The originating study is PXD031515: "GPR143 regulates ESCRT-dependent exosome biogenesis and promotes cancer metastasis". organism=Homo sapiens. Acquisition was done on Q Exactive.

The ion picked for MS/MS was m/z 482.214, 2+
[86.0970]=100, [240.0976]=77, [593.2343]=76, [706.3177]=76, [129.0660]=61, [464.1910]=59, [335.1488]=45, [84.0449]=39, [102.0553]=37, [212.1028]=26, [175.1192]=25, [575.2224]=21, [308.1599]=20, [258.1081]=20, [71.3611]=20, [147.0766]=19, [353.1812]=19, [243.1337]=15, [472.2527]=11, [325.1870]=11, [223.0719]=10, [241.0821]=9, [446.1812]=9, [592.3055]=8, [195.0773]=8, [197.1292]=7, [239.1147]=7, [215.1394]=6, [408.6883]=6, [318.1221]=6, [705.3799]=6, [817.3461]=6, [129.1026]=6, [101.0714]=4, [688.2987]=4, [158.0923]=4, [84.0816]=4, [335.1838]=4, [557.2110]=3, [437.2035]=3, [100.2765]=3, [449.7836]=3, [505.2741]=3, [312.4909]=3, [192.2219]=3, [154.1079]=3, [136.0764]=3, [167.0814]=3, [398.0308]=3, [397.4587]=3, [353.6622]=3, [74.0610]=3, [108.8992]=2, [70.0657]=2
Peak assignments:
y1 175.1192
y2 335.1488
y3 464.1910
y4 593.2343
y5 706.3177
y5++ 353.6622
b2 258.1081
y1-NH3 158.0923
y2-NH3 318.1221
y3-H2O 446.1812
y4-H2O 575.2224
y6-NH3 817.3461
y6-H2O++ 408.6883
b2-H2O 240.0976
b2-NH3 241.0821
b3-H2O 353.1812
a1 102.0553
int(LE-CO) 215.1394
int(LE) 243.1337
imm(E-H2O) 84.0449
imm(L/I) 86.0970
imm(Q) 101.0714
Best hit: EQLEEC[Carbamidomethyl]R (confidence 99%)
Modifications: carbamidomethylation on C6
Bond coverage: 5 of 6
Source protein: Exocyst complex component 5 (EXOC5, O00471)
Protein positions: 290-296
Species: Homo sapiens
Order taken from the database: E1-Q2